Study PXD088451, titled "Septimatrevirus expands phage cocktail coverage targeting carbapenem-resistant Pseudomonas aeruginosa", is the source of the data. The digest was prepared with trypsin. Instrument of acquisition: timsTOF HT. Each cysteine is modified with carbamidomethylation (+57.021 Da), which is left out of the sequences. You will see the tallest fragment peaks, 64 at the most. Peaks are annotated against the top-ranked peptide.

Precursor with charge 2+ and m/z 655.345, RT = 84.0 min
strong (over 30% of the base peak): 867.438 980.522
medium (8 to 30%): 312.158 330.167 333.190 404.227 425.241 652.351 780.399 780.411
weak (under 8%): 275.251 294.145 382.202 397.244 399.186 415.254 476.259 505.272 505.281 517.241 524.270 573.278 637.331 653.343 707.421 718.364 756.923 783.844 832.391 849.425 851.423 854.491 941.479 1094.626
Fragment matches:
312.158	b3-H2O
330.167	b3
333.190	y2
404.227	y3
425.241	b4-H2O
505.281	y4
652.351	y5
780.399	y6
849.425	y7-H2O
867.438	y7
980.522	y8
Possible sequences: {"ESLLSQFTAWK": "99%"}
Mods: none
Elemental formula: C61H92N14O18
Matched intensity: 68%
Bond coverage: 7 of 10
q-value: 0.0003
From protein: Phage protein (A0A6M4B7D8)
Precursor neutral mass: 1308.675 Da
Residues whose order the peaks leave open: E1-L3, W10-K11